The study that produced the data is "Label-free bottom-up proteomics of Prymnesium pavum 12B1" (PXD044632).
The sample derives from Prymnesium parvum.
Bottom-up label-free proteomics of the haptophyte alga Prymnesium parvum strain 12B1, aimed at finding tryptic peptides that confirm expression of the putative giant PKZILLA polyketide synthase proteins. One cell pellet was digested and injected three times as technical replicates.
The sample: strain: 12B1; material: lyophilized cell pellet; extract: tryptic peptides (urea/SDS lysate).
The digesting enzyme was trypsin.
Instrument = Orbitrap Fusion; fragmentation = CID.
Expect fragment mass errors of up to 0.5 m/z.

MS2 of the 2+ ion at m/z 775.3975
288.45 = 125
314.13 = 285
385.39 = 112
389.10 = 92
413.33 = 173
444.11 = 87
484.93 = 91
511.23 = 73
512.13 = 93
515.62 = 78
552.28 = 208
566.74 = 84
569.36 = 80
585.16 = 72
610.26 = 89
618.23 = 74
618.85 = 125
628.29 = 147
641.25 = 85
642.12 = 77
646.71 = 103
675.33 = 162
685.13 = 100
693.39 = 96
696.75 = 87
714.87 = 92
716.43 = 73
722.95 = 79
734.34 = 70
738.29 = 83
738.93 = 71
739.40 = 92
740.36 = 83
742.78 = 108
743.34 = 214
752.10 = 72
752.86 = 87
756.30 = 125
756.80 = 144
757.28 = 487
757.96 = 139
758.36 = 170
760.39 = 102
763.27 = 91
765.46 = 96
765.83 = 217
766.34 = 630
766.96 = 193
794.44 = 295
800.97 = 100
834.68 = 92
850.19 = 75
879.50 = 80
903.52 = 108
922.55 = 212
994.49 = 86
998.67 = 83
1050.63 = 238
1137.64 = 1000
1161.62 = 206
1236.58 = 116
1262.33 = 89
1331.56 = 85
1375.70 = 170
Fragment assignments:
mz,ion
288.45,y2 +IR
389.10,y3 +T
552.28,y4 +Y
794.44,y6 +NQ
922.55,y7 +Q
1050.63,y8 +Q
1137.64,y9 +S
569.36,y9 2+
1236.58,y10 +V
618.85,y10 2+
675.33,y11 2+ +L
314.13,b3 +AEL
413.33,b4 +V
628.29,b6 +SQ
756.30,b7 +Q
998.67,b9 +NQ
1161.62,b10 +Y
1375.70,b12 +TI
738.29,b7-H2O
739.40,b7-NH3
385.39,a4
766.34,precursor-H2O 2+
Putative IDs:
* AELVSQQNQYTIR (confident)
Theoretical neutral mass: 1548.7896 Da; Precursor error: -5.9 ppm; Share of listed intensity explained: 51%; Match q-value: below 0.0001; Protein: Dynein heavy chain (AB1Y20_010554, A0AB34ISL0); Measured neutral mass: 1548.780 Da